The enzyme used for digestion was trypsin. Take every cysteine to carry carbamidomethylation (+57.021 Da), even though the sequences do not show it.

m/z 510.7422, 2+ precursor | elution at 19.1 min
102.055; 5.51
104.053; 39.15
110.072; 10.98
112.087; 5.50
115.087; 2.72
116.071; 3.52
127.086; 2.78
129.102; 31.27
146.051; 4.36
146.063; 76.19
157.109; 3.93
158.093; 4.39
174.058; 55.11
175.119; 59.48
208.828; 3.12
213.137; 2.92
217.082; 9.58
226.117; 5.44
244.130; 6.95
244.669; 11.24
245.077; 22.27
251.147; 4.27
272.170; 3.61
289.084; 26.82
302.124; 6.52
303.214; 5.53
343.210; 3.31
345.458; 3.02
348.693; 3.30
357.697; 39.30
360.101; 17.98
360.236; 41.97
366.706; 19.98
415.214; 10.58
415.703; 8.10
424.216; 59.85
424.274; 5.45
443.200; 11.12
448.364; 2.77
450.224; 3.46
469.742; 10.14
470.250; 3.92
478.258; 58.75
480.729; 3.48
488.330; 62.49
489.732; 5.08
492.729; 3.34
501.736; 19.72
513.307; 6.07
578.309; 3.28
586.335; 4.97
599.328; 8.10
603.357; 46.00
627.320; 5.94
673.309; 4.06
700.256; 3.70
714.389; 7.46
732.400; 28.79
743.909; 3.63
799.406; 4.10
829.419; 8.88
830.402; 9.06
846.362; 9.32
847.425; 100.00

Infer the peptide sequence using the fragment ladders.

Precursor m/z = 510.7422, charge = 2+, neutral mass = 1019.470 Da.

y series from the C-terminal end, starting value H2O + H+ (19.018):
y1 175.119: +156.101 = R
y2 303.214: +128.095 = K
y3 360.236: +57.022 = G
y4 488.330: +128.094 = K
y5 603.357: +115.027 = D
y6 732.400: +129.043 = E
y7 847.425: +115.025 = D
Interval from the last y ion to the full peptide (MH+): 173.05 = M with the terminal +42.01

The b-ion series, read from the N-terminus, with a start of 1.007 (one proton):
b1 174.058: +173.051 = M with the terminal +42.01
b2 289.084: +115.026 = D
b 846.362: +557.278 = a gap of unknown composition
Remaining mass between the last b ion and MH+ - H2O: 156.10 = R

The matched peptide reads [Acetyl]-MDEDKGKR and has a calculated mass of 1019.471 Da.

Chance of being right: 99%
Assignments: 102.06 is imm(E) | 104.05 is imm(M) | 112.09 is imm(R-NH3) | 146.06 is a1 | 157.11 is y1-H2O | 158.09 is y1-NH3 | 174.06 is b1 | 175.12 is y1 | 217.08 is internal DE-CO | 244.13 is internal DK | 244.67 is y4 2+ | 245.08 is internal DE | 289.08 is b2 | 303.21 is y2 | 343.21 is y3-NH3 | 357.70 is y6-H2O 2+ | 360.10 is internal DED | 360.24 is y3 | 366.71 is y6 2+ | 415.21 is y7-H2O 2+ | 415.70 is y7-NH3 2+ | 424.22 is y7 2+ | 488.33 is y4 | 501.74 is parent-H2O 2+ | 586.34 is y5-NH3 | 603.36 is y5 | 700.26 is b6-H2O | 714.39 is y6-H2O | 732.40 is y6 | 829.42 is y7-H2O | 830.40 is y7-NH3 | 846.36 is b7 | 847.43 is y7